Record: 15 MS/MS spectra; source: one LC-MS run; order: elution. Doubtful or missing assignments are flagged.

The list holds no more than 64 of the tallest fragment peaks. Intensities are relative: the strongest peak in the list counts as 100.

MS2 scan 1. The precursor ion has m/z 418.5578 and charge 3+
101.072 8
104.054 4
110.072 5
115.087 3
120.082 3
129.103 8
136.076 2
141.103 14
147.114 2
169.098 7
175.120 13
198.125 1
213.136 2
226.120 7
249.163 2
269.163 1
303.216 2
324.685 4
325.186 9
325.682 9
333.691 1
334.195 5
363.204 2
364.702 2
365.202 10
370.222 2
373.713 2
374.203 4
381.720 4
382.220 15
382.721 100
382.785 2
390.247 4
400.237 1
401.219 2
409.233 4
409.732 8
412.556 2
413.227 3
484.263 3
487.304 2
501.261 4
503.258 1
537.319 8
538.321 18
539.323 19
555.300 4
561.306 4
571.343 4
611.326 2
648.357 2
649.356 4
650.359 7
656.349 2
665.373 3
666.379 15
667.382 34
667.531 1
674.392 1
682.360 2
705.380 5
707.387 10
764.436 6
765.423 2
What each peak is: 104.05 (Imm-M), 110.07 (Imm-H), 175.12 (y(1)), 370.22 (b(3)), 412.56 (precursor-H2O^3), 413.23 (y(3)), 484.26 (y(4)), 501.26 (b(4)), 555.30 (y(5)), 656.35 (y(6))
Call: VRNMPTAAHTR
Certainty: 90%
Other possibilities: none
Modified residues: none
Molecular formula: C51H88N20O15S
Backbone bonds with an ion: 7 of 10
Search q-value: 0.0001
Order taken from the database: V1-N3, H9-T10

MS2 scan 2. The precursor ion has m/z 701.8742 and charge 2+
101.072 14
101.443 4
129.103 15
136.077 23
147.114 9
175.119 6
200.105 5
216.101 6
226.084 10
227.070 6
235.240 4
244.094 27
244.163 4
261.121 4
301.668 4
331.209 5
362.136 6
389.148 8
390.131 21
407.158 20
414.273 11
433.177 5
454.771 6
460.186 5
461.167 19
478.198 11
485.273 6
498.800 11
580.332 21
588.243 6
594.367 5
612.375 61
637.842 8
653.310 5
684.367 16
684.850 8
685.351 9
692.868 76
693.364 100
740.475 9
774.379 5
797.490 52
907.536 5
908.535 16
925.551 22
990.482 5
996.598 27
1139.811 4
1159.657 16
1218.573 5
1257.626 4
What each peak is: 101.07 (a(1)), 129.10 (y(1)-H2O), 136.08 (Imm-Y), 147.11 (y(1)), 200.11 (internal-AQ), 216.10 (a(2)), 226.08 (b(2)-H2O), 227.07 (b(2)-NH3), 244.09 (b(2)), 389.15 (b(3)-H2O), 390.13 (b(3)-NH3), 407.16 (b(3)), 414.27 (y(4)), 454.77 (y(9)-NH3^2), 460.19 (b(4)-H2O), 461.17 (b(4)-NH3), 478.20 (b(4)), 498.80 (y(10)^2), 580.33 (y(11)^2), 588.24 (b(5)-H2O), 594.37 (y(6)-H2O), 612.38 (y(6)), 637.84 (y(12)^2), 692.87 (precursor-H2O^2), 693.36 (precursor-NH3^2), 740.48 (y(7)), 797.49 (y(8)), 907.54 (y(9)-H2O), 908.54 (y(9)-NH3), 925.55 (y(9)), 996.60 (y(10)), 1159.66 (y(11))
Call: QDYAQGKPTGPLK
Certainty: 99%
Other possibilities: none
Modified residues: none
Molecular formula: C62H99N17O20
Backbone bonds with an ion: 9 of 12
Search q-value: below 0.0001
Order taken from the database: P8-T9, G10-L12

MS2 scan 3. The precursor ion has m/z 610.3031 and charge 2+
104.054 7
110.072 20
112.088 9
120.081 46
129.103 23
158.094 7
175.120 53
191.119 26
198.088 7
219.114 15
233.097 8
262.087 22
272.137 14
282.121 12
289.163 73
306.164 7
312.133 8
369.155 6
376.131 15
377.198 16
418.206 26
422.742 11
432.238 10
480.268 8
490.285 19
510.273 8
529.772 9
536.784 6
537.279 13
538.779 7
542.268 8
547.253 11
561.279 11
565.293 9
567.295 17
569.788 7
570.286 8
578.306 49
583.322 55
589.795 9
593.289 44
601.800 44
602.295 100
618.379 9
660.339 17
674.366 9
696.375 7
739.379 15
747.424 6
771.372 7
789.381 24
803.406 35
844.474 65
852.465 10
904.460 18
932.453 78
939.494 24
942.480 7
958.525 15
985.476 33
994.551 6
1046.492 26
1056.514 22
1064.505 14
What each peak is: 104.05 (Imm-M), 112.09 (Imm-R-NH3), 158.09 (y(1)-NH3), 175.12 (y(1)), 198.09 (b(2)-CH4SO), 262.09 (b(2)), 306.16 (y(2)), 312.13 (b(3)-CH4SO), 376.13 (b(3)), 377.20 (y(3)), 422.74 (y(7)^2), 490.29 (y(4)), 536.78 (y(9)^2), 578.31 (precursor-CH4SO^2), 618.38 (y(5)), 747.42 (y(6)), 844.47 (y(7)), 958.53 (y(8))
Call: M(+15.99)NNPEKLAMR
Certainty: 99%
Other possibilities: none
Modified residues: oxidation on M1
Molecular formula: C49H86N16O16S2
Backbone bonds with an ion: 9 of 9
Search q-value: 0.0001
Order taken from the database: none

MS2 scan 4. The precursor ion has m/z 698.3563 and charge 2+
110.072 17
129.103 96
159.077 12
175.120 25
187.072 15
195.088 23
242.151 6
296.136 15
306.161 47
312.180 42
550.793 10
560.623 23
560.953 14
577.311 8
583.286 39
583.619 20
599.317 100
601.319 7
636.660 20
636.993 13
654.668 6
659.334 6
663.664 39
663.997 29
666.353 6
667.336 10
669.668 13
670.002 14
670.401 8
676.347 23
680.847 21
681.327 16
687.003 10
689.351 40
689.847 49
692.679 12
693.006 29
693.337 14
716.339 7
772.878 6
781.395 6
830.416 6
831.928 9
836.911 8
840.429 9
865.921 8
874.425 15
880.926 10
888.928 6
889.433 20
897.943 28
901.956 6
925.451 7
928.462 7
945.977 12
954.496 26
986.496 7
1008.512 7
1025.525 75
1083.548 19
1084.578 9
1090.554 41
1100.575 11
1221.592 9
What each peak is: 110.07 (Imm-H), 175.12 (y(1)), 195.09 (b(2)), 296.14 (b(3)), 306.16 (y(2)), 550.79 (y(9)^2), 601.32 (y(10)^2), 689.35 (precursor-H2O^2), 689.85 (precursor-NH3^2), 986.50 (y(8)-NH3), 1083.55 (y(9)-NH3), 1090.55 (b(10)), 1100.58 (y(9)), 1221.59 (b(11))
Call: HGTPMPIRAEMR
Certainty: 90%
Other possibilities: none
Modified residues: none
Molecular formula: C58H98N20O16S2
Backbone bonds with an ion: 4 of 11
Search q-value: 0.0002
Order taken from the database: H1-G2, P4-E10

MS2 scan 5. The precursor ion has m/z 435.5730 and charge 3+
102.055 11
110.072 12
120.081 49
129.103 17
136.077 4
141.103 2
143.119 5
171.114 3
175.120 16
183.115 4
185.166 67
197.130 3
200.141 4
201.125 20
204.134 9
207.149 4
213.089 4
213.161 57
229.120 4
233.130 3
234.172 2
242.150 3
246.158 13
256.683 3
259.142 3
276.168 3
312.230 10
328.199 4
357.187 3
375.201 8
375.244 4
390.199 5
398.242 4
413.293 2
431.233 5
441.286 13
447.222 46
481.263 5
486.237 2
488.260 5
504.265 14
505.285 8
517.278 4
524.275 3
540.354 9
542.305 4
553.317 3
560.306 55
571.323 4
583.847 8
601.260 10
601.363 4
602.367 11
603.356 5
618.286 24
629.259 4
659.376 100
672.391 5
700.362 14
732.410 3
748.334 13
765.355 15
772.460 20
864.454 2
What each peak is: 102.06 (Imm-E), 120.08 (Imm-F), 175.12 (y(1)), 183.12 (b(2)-NH3), 200.14 (b(2)), 246.16 (y(2)), 328.20 (b(3)), 357.19 (y(3)-H2O), 375.20 (y(3)), 441.29 (b(4)), 486.24 (y(4)-H2O), 540.35 (b(5)), 601.26 (y(5)-NH3), 618.29 (y(5)), 748.33 (y(6)-NH3), 765.36 (y(6))
Call: AKQIVFNEEAR
Certainty: 99%
Other possibilities: none
Modified residues: none
Molecular formula: C57H93N17O18
Backbone bonds with an ion: 8 of 10
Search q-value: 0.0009
Order taken from the database: A1-K2, N7-E8
Probable co-eluting peptide: VLVIGGEGK, charge 2, m/z 436.27; its peaks: 204.13 (y(2)), 213.16 (b(2)), 312.23 (b(3)), 390.20 (y(4)), 447.22 (y(5)), 560.31 (y(6)), 659.38 (y(7)), 772.46 (y(8))

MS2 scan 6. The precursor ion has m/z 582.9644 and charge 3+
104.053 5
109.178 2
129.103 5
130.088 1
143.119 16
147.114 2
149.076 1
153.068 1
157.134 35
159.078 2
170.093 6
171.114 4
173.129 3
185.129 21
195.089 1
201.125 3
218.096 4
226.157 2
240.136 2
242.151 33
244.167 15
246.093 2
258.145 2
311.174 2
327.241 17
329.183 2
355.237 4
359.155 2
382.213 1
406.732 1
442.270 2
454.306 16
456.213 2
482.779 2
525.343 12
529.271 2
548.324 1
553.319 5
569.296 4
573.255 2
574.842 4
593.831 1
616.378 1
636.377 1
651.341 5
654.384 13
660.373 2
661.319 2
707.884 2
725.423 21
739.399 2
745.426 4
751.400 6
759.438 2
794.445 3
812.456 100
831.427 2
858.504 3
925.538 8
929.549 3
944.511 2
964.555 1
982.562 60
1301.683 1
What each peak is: 104.05 (Imm-M), 129.10 (y(1)-H2O), 130.09 (y(1)-NH3), 147.11 (y(1)), 218.10 (a(2)), 246.09 (b(2)), 593.83 (y(10)^2), 616.38 (y(5)), 651.34 (y(11)^2), 707.88 (y(12)^2), 745.43 (y(6)), 751.40 (y(13)^2), 858.50 (y(7)), 929.55 (y(8)), 1301.68 (y(11))
Call: NMSIDEQALEVDRVK
Certainty: 90%
Other possibilities: none
Modified residues: none
Molecular formula: C72H123N21O27S
Backbone bonds with an ion: 9 of 14
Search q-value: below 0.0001
Order taken from the database: N1-M2, E6-Q7, V11-V14
Probable co-eluting peptide: ALGISAEAPLPK, charge 2, m/z 583.85; its peaks: 185.13 (b(2)), 242.15 (b(3)), 244.17 (y(2)), 355.24 (b(4)), 442.27 (b(5)), 454.31 (y(4)), 525.34 (y(5)), 654.38 (y(6)), 725.42 (y(7)), 812.46 (y(8)), 925.54 (y(9)), 982.56 (y(10))

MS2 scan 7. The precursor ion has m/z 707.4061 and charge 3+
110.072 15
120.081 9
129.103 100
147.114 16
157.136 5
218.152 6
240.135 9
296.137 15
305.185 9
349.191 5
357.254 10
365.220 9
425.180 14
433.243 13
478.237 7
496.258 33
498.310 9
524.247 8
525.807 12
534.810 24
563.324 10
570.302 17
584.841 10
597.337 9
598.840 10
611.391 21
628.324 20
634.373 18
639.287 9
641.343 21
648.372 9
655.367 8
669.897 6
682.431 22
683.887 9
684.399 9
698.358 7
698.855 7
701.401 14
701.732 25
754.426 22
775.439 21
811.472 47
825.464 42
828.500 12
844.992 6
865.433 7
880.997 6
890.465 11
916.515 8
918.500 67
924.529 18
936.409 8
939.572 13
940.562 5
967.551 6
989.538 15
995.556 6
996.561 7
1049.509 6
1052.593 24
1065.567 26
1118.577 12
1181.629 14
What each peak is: 110.07 (Imm-H), 129.10 (y(1)-H2O), 147.11 (y(1)), 305.19 (y(3)), 433.24 (y(5)), 498.31 (b(4)), 525.81 (b(9)-H2O^2), 534.81 (b(9)^2), 563.32 (b(10)^2), 570.30 (y(6)), 598.84 (b(11)^2), 611.39 (b(5)), 641.34 (y(7)), 648.37 (b(12)^2), 655.37 (y(14)^2), 682.43 (b(6)), 683.89 (b(13)^2), 701.40 (precursor-H2O^3), 701.73 (precursor-NH3^3), 754.43 (y(8)), 811.47 (b(7)), 825.46 (y(9)), 924.53 (y(10)), 939.57 (b(8)), 995.56 (y(11)), 996.56 (y(11) iso1), 1052.59 (y(12)), 1181.63 (y(13))
Call: RLVEIAEKEGAVAIAHGATGK
Certainty: 99%
Other possibilities: none
Modified residues: none
Molecular formula: C92H158N28O29
Backbone bonds with an ion: 15 of 20
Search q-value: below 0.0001
Order taken from the database: R1-E4, G17-A18, T19-G20
Probable co-eluting peptide: TGHEVDPAEIFAK, charge 2, m/z 707.35; its peaks: 218.15 (y(2)), 296.14 (b(3)), 365.22 (y(3)), 425.18 (b(4)), 524.25 (b(5)), 775.44 (y(7)), 890.47 (y(8)), 936.41 (b(9)), 989.54 (y(9)), 1118.58 (y(10))

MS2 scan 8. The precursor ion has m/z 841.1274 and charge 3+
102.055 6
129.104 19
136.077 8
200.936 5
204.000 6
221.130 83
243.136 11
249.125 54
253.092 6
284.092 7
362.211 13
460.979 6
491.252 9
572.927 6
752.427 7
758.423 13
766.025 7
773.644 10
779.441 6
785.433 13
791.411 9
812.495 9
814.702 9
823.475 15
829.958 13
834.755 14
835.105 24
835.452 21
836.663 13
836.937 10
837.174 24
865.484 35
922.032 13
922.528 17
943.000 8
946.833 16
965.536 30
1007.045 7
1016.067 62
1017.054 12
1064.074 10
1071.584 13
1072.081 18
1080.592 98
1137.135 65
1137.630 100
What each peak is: 102.06 (Imm-E), 129.10 (y(1)-H2O), 221.13 (a(2)), 243.14 (internal-IE), 249.13 (b(2)), 362.21 (b(3)), 491.25 (b(4)), 758.42 (y(20)^3), 779.44 (y(13)^2), 829.96 (y(14)^2), 835.45 (precursor-NH3^3), 865.48 (y(15)^2), 922.03 (y(16)^2), 922.53 (y(16)^2 iso1), 965.54 (y(17)^2), 1007.05 (y(18)-H2O^2), 1016.07 (y(18)^2), 1071.58 (y(19)-H2O^2), 1072.08 (y(19)-NH3^2), 1080.59 (y(19)^2), 1137.14 (y(20)^2), 1137.63 (y(20)^2 iso1)
Call: TFIETSLATAEKEKQQAEQIKK
Certainty: 90%
Other possibilities: none
Modified residues: none
Molecular formula: C110H185N29O38
Backbone bonds with an ion: 8 of 21
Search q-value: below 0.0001
Order taken from the database: T1-F2, A10-K22

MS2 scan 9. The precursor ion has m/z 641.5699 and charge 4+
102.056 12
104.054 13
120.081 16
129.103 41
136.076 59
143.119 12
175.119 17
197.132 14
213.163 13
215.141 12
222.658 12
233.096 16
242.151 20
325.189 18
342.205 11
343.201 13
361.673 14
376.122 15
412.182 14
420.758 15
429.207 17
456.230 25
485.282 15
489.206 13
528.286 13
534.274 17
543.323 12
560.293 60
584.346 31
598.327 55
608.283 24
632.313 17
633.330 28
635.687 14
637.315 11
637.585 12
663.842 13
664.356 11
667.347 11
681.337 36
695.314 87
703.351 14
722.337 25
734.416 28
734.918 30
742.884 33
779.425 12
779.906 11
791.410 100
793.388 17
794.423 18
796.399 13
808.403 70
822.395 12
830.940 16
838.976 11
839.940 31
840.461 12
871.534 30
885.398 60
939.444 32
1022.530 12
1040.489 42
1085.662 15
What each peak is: 102.06 (Imm-E), 104.05 (Imm-M), 120.08 (Imm-F), 136.08 (Imm-Y), 175.12 (y(1)), 222.66 (y(3)^2), 361.67 (b(6)^2), 420.76 (y(7)^2), 485.28 (y(8)^2), 534.27 (internal-DRVY), 560.29 (y(15)^3), 598.33 (y(10)^2), 637.32 (precursor-NH3^4), 663.84 (y(11)^2), 722.34 (b(6)), 742.88 (y(13)^2), 791.41 (y(14)^2), 830.94 (y(15)-H2O^2), 839.94 (y(15)^2), 885.40 (b(7))
Call: M(+15.99)GFDRVYPPGTMPEEPIADLRR
Certainty: 90%
Other possibilities: none
Modified residues: oxidation on M1
Molecular formula: C112H175N31O34S2
Backbone bonds with an ion: 10 of 21
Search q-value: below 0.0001
Order taken from the database: M1-V6, G10-T11, P13-E14, P16-D19, L20-R21
Probable co-eluting peptide: AGITMISGDFNR, charge 2, m/z 641.32; its peaks: 242.15 (b(3)), 343.20 (b(4)), 608.28 (y(5)), 695.31 (y(6)), 808.40 (y(7)), 939.44 (y(8)), 1040.49 (y(9))

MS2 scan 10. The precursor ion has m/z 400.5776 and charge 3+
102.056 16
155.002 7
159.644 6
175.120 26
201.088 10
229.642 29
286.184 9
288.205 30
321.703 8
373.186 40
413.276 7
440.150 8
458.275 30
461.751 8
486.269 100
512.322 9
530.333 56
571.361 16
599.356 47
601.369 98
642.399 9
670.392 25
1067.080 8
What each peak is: 102.06 (Imm-E), 175.12 (y(1)), 201.09 (internal-AE), 288.21 (y(2)), 373.19 (b(3)), 458.28 (a(4)), 486.27 (b(4)), 512.32 (y(4)-H2O), 530.33 (y(4)), 571.36 (a(5)), 599.36 (b(5)), 601.37 (y(5)), 642.40 (a(6)), 670.39 (b(6))
Call: SREILAELLR
Certainty: 99%
Other possibilities: none
Modified residues: none
Molecular formula: C52H94N16O16
Backbone bonds with an ion: 6 of 9
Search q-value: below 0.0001
Order taken from the database: S1-E3, E7-L8

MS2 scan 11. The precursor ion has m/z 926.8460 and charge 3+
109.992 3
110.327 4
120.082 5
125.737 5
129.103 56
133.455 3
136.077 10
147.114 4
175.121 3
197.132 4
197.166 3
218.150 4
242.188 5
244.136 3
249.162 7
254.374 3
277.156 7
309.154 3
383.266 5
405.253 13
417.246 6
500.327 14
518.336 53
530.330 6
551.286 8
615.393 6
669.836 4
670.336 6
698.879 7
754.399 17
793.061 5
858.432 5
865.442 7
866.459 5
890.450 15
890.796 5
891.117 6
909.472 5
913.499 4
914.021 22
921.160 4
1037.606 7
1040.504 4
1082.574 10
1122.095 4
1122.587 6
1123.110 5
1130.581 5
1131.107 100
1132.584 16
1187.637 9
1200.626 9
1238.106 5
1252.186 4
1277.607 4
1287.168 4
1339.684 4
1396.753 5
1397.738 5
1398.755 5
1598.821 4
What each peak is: 129.10 (y(1)-H2O), 136.08 (Imm-Y), 147.11 (y(1)), 218.15 (y(2)), 242.19 (internal-LK), 249.16 (a(2)), 277.16 (b(2)), 405.25 (b(3)), 417.25 (y(5)), 500.33 (b(4)-H2O), 518.34 (b(4)), 530.33 (y(6)), 551.29 (internal-PPQID), 615.39 (b(5)), 698.88 (y(13)^2), 921.16 (precursor-NH3^3), 1082.57 (y(20)^2), 1122.10 (y(21)-H2O^2), 1122.59 (y(21)-NH3^2), 1131.11 (y(21)^2), 1187.64 (y(22)^2), 1200.63 (y(11)), 1396.75 (y(13))
Call: YLKLPPQIDLSNPVYSKEYIGAAAK
Certainty: 90%
Other possibilities: none
Modified residues: none
Molecular formula: C130H204N30O37
Backbone bonds with an ion: 10 of 24
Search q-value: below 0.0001
Order taken from the database: Y1-L2, P6-N12, P13-V14, Y15-Y19, G21-A23

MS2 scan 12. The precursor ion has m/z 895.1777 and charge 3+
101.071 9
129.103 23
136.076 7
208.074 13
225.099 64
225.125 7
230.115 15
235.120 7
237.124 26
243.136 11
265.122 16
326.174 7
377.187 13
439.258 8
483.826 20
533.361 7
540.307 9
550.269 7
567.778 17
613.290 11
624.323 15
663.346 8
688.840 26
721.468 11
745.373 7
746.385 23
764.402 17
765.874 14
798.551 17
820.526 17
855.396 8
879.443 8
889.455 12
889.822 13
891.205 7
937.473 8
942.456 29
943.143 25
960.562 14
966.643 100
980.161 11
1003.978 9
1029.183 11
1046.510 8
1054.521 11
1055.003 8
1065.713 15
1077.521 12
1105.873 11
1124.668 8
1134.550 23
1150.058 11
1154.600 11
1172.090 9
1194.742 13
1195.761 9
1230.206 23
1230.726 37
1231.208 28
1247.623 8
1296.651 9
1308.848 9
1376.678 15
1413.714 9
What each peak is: 129.10 (y(1)-H2O), 225.10 (b(2)), 225.13 (internal-EL-H2O), 235.12 (internal-HP), 243.14 (internal-EL), 326.17 (internal-PVE), 439.26 (internal-PVEL), 483.83 (y(9)^2), 533.36 (y(10)^2), 540.31 (internal-PVELT), 550.27 (b(5)), 567.78 (b(11)^2), 613.29 (internal-PSEGIE), 624.32 (b(12)^2), 663.35 (b(6)), 688.84 (b(13)^2), 745.37 (b(14)^2), 746.39 (b(7)-H2O), 764.40 (b(7)), 798.55 (y(7)), 960.56 (y(18)^2), 966.64 (y(9)), 1065.71 (y(10)), 1077.52 (b(10)), 1134.55 (b(11)), 1154.60 (b(22)-NH3^2), 1194.74 (y(11)), 1230.21 (y(23)^2), 1247.62 (b(12)), 1376.68 (b(13))
Call: SHPVELTPSEGIEIEVPAPTKILVK
Certainty: 99%
Other possibilities: none
Modified residues: none
Molecular formula: C122H203N29O38
Backbone bonds with an ion: 12 of 24
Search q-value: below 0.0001
Order taken from the database: S1-H2, P3-E5, P8-E10, P17-A18, P19-K25

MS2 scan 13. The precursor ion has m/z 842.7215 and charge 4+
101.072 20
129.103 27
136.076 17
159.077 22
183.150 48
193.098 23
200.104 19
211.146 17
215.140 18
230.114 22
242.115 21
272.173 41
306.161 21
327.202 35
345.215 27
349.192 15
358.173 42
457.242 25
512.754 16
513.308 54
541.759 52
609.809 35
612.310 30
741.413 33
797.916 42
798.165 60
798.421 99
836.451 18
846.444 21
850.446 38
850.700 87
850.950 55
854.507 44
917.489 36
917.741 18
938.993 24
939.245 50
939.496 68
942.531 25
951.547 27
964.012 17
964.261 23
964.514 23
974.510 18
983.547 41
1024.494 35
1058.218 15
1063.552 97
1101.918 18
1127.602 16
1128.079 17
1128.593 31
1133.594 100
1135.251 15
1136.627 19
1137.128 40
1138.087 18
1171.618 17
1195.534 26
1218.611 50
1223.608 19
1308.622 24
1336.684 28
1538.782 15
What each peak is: 101.07 (a(1)), 129.10 (y(1)-H2O), 327.20 (y(3)-H2O), 345.22 (y(3)), 513.31 (y(5)), 741.41 (y(7)), 854.51 (b(8)), 942.53 (b(18)-H2O^2), 951.55 (b(18)^2), 983.55 (y(9)), 1063.55 (y(20)-NH3^2), 1127.60 (b(22)-H2O^2), 1136.63 (b(22)^2), 1137.13 (b(22)^2 iso1)
Call: QGNKLVLTVGKSHPVELTPSEGIEIEVPAPTK
Certainty: 60%
Other possibilities: none of these, 40%

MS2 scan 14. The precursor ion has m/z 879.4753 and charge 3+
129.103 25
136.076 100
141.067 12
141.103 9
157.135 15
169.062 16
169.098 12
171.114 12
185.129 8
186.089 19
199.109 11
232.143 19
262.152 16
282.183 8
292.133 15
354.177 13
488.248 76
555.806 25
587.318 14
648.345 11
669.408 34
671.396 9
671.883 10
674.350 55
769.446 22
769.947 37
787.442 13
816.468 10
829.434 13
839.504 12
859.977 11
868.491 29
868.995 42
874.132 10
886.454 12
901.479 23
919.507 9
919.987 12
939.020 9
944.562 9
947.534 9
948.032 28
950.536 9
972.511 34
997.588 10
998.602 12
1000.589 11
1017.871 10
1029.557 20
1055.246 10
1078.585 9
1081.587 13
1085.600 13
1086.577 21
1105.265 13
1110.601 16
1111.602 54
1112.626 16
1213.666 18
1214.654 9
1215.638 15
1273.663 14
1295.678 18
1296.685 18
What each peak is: 136.08 (Imm-Y), 157.14 (a(2)), 185.13 (b(2)), 232.14 (y(2)), 292.13 (internal-GYA), 669.41 (y(7)), 839.50 (y(9)), 997.59 (y(11)), 1000.59 (b(10))
Call: AIAFKDLALGYAYQNGTGIGGPLIGR
Certainty: 90%
Other possibilities: none
Modified residues: none
Molecular formula: C121H190N32O34
Backbone bonds with an ion: 6 of 25
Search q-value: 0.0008
Order taken from the database: A1-I2, A3-G10, Y11-N15, G16-T17, G18-I19, G20-I24, G25-R26
Probable co-eluting peptide: ANPALLDRVMVDYYGTPTPVKQLANLSVPESR, charge 4, m/z 879.47; its peaks: 186.09 (b(2)), 262.15 (y(2)), 354.18 (b(4)), 488.25 (y(4)), 587.32 (y(5)), 674.35 (y(6)), 901.48 (y(8)), 972.51 (y(9)), 1081.59 (b(10)), 1085.60 (y(10)), 1213.67 (y(11)), 1295.68 (b(12))

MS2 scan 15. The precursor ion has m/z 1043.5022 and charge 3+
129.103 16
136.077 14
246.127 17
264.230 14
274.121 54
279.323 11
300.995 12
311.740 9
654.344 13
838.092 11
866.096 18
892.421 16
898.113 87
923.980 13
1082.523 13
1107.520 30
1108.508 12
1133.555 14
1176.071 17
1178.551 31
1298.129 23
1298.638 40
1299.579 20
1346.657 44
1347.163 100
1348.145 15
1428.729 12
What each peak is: 136.08 (Imm-Y), 246.13 (a(2)), 274.12 (b(2)), 898.11 (y(25)^3), 1107.52 (y(10)), 1176.07 (y(22)^2), 1178.55 (y(11)), 1298.13 (y(24)^2), 1298.64 (y(24)^2 iso1), 1346.66 (y(25)^2), 1347.16 (y(25)^2 iso1)
Call: SWYPPFSTGSSTYFTIKAGAEMTSQEVR
Certainty: 90%
Other possibilities: none
Modified residues: none
Molecular formula: C141H206N34O45S
Backbone bonds with an ion: 6 of 27
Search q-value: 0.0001
Order taken from the database: S1-W2, P5-F6, S7-K17, G19-R28

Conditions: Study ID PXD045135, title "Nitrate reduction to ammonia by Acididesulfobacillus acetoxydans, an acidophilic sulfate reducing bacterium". The sample is from Acididesulfobacillus acetoxydans. The sample: strain: DSM 29876; material: cells; medium: anoxic basal medium with glycerol and yeast extract; time: mid-exponential phase; treatment: sulfate as electron acceptor (20 mM sulfate). Peptides were produced with trypsin as the protease. For these measurements the instrument was Orbitrap Exploris 480 and fragmentation was done by HCD.